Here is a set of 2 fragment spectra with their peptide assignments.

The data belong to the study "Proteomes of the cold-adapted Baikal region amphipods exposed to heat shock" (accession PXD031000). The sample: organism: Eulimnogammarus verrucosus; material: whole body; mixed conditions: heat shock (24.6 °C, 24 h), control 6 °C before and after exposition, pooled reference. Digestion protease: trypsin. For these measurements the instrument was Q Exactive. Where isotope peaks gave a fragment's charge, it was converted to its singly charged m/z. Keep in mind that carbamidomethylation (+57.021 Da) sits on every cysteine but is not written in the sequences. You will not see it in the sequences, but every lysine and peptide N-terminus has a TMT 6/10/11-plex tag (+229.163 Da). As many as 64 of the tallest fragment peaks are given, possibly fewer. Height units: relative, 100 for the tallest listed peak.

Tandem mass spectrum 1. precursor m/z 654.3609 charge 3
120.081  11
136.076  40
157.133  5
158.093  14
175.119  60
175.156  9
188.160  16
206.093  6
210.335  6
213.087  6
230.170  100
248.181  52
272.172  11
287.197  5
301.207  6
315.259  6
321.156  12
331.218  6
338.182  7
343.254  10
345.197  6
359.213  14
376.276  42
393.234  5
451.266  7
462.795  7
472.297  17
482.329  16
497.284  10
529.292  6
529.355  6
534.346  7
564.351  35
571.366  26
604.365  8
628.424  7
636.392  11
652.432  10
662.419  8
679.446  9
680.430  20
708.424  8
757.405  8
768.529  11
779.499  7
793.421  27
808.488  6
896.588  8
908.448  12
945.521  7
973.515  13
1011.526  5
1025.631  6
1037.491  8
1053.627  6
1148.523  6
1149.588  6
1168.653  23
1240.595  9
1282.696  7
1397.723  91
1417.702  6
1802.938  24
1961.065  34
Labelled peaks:
- 175.119: y1
- 338.182: y2
- 451.266: y3
- 564.351: y4
- 793.421: y7
- 908.448: y8
- 1037.491: y9
- 343.254: b1
- 462.795: b6++
- 1053.627: b7
- 1168.653: b8
- 1282.696: b10
- 1397.723: b11
- 158.093: y1-NH3
- 321.156: y2-NH3
- 1148.523: y10-NH3
- 482.329: b2-NH3
- 679.446: b4-H2O
- 680.430: b4-NH3
- 779.499: b5-NH3
- 315.259: a1
- 1025.631: a7
- 1961.065: p
- 136.076: imm Y
- 230.170: cleaved tag
Match: IRPTVQEDGGDILYR
Certainty: almost certain
Chemical formula: C83[13C]4H142N23[15N]O27
Monoisotopic mass: 1960.0581 Da
Mass error: +1.4 ppm
Cleavages seen: 9 of 14
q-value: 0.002

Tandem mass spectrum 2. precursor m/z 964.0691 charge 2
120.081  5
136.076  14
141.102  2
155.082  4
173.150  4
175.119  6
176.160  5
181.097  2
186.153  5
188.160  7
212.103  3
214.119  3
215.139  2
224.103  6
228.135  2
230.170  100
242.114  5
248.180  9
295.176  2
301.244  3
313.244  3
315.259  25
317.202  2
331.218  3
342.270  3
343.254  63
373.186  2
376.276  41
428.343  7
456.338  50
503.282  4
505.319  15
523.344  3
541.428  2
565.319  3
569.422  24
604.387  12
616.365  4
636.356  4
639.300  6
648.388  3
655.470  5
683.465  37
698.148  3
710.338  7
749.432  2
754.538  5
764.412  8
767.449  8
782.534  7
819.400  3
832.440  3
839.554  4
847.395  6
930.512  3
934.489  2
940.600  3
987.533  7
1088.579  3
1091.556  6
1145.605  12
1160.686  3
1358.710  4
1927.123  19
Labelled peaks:
- 376.276: y1
- 505.319: y2
- 604.387: y3
- 767.449: y4
- 930.512: y5
- 987.533: y6
- 1088.579: y7
- 1145.605: y8
- 1358.710: y10
- 343.254: b1
- 456.338: b2
- 569.422: b3
- 683.465: b4
- 782.534: b5
- 839.554: b6
- 940.600: b7
- 1160.686: b9
- 749.432: y4-H2O
- 315.259: a1
- 428.343: a2
- 541.428: a3
- 655.470: a4
- 754.538: a5
- 1927.123: p
- 214.119: NV internal
- 228.135: IN internal
- 136.076: imm Y
- 230.170: cleaved tag
Match: LLINVGTGYYVEK
Certainty: almost certain
Chemical formula: C85[13C]8H149N17[15N]2O24
Monoisotopic mass: 1926.1232 Da
Mass error: +0.2 ppm
Cleavages seen: 12 of 12
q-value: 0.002